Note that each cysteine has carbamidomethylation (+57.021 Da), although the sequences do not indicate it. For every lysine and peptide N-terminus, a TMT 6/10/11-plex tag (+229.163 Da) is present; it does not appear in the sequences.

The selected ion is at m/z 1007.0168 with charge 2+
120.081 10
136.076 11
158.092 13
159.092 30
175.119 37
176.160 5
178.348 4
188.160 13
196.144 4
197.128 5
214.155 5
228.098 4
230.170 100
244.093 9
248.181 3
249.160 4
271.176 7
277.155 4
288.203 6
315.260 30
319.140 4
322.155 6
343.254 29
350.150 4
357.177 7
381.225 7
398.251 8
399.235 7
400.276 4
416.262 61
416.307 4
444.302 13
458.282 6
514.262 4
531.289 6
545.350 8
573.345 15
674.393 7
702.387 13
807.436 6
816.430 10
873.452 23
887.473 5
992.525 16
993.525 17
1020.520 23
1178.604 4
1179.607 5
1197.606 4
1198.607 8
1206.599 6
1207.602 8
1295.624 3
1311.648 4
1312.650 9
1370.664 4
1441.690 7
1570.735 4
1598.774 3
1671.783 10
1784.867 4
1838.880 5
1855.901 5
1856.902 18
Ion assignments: immonium F at 120.081, immonium Y at 136.076, y1-NH3 at 158.092, immonium W at 159.092, y1 at 175.119, tag ion at 230.170, internal EN at 244.093, internal YL-CO at 249.160, y2-NH3 at 271.176, internal YL at 277.155, y2 at 288.203, a1 at 315.260, internal NGF at 319.140, internal WY-CO at 322.155, b1 at 343.254, internal WY at 350.150, internal LDQ at 357.177, y3-H2O at 398.251, y3-NH3 at 399.235, y3 at 416.262, a2 at 416.307, b2 at 444.302, y4-NH3 at 514.262, y4 at 531.289, a3 at 545.350, b3 at 573.345, a4 at 674.393, b4 at 702.387, y6 at 807.436, b5 at 816.430, b6 at 873.452, a7 at 992.525, a7 iso1 at 993.525, b7 at 1020.520, a8 at 1178.604, a8 iso1 at 1179.607, y9 at 1197.606, b8 at 1206.599, b8 iso1 at 1207.602, y10 at 1311.648
Leading candidate: LTEENGFWYLDQIR
How sure: very high
Not ruled out: -
Chemical formula: C90[13C]4H138N21[15N]O27
Backbone bonds with an ion: 12 of 13
Taxon: Homo sapiens

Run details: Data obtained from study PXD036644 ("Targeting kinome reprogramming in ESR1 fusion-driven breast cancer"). The study covers Homo sapiens and Mus musculus. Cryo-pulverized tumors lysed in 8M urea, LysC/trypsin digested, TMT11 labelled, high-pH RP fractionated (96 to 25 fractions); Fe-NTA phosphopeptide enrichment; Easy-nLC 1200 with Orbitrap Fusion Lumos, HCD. Sample details: material: patient-derived xenograft tumor; clinical group: ER-positive breast cancer; fraction: 04. The peptides result from digestion with trypsin. Tandem mass spectra were obtained by HCD.